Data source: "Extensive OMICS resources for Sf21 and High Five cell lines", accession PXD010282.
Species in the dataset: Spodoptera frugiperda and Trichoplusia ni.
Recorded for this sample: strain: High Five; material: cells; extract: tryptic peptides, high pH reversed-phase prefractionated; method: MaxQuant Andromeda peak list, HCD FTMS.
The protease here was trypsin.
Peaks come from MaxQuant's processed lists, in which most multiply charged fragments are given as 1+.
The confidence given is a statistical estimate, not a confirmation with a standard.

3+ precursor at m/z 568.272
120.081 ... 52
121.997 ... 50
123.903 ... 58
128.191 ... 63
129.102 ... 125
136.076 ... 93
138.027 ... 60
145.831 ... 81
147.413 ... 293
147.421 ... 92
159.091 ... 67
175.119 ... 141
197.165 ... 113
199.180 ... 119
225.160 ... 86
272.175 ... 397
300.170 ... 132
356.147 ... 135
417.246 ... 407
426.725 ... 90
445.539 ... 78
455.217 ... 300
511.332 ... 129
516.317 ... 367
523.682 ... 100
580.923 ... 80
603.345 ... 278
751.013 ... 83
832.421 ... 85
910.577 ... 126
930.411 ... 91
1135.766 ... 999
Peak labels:
159.091: immonium W
175.119: y1
272.175: a2
300.170: b2
417.246: y3
516.317: y4
603.345: y5
832.421: y7
930.411: y8-NH3
Top hit: WLEAQAGDDNSVLER (confidence 0.90)
PTMs: none; Formula: C72H111N21O27; Intensity explained: 37%; Backbone bonds with an ion: 6 of 14; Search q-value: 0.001; Protein: Acetyl-CoA carboxylase isoform X1 (LOC113498903, A0A7E5W2N9); Protein positions: 2346-2360; Protein's organism: Trichoplusia ni